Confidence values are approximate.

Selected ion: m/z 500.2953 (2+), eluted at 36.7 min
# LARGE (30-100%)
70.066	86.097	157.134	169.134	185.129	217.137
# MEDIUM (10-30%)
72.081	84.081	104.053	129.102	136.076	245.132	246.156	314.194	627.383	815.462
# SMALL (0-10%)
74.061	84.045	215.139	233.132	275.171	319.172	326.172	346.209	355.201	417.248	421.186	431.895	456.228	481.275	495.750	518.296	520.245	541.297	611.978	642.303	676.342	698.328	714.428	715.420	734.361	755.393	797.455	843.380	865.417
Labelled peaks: y3 275.171; y4 346.209; y5 417.248; y7 627.383; y7²⁺ 314.194; y9 815.462; b2 185.129; y1-H2O 129.102; y9-H2O 797.455; b4-H2O 355.201; a2 157.134; internal IT 215.139; internal PLAAGA 481.275; imm. P 70.066; imm. T 74.061; imm. K-NH3 84.081; imm. L/I 86.097
ID: AITSPLAAGAK
How sure: very strong, 99%
Formula: C44H78N12O14
Calculated monoisotopic mass: 998.5760 Da
Precursor mass error: +0.0 ppm
Intensity explained: 63%
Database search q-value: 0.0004
Organism: Mus musculus
Neutral mass: 998.576 Da

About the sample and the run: organism=Mus musculus. Sample conditions: material: nuclear extract; extract: GFP-trap immunoprecipitate. Proteins were subjected to digestion with trypsin. Mass spectrometer Q Exactive HF-X, fragmentation HCD.